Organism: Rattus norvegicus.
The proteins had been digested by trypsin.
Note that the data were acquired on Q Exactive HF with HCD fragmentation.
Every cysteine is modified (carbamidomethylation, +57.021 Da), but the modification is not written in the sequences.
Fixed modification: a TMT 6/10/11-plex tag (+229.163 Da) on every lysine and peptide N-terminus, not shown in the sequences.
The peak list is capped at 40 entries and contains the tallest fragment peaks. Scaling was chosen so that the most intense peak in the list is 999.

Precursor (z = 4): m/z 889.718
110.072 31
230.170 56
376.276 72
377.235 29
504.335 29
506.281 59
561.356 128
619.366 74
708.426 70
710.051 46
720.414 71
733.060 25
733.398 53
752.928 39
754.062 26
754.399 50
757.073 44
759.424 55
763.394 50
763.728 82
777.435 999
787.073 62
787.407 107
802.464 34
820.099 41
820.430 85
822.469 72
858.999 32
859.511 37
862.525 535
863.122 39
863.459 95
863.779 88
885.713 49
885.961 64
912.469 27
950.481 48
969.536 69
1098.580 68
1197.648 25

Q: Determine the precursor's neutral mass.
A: Take the m/z, subtract 1.00728, multiply what remains by 4, and you get 3554.843 Da.

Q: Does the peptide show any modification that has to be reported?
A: No modification to report.

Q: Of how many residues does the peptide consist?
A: The peptide has 26 residues.

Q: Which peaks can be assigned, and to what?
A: y1+ +K = 376.276 | y2+ +Q = 504.335 | y3+ +G = 561.356 | y4+ +F = 708.426 | y5+ +N = 822.469 | y6+ +F = 969.536 | y7+ +E = 1098.580 | y8+ +V = 1197.648 | b11++ = 752.928 | b12++ +V = 802.464 | b13++ +L = 858.999 | b16+++ +CHN = 710.051 | b17+++ +C = 763.394 | b18+++ +A = 787.073 | b19+++ +V = 820.099 | Imm-H = 110.072 | tag ion = 230.170 | b17+++ M+1 = 763.728 | b18+++ M+1 = 787.407 | b19+++ M+1 = 820.430

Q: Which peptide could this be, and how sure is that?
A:
1. EVLADRPLFPHVLCHNCAVEFNFGQK [0.99]

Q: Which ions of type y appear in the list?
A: y1, y2, y3, y4, y5, y6, y7 and y8.

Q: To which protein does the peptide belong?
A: Heterogeneous nuclear ribonucleoprotein U (Hnrnpu, Q6IMY8), residues 411 to 436.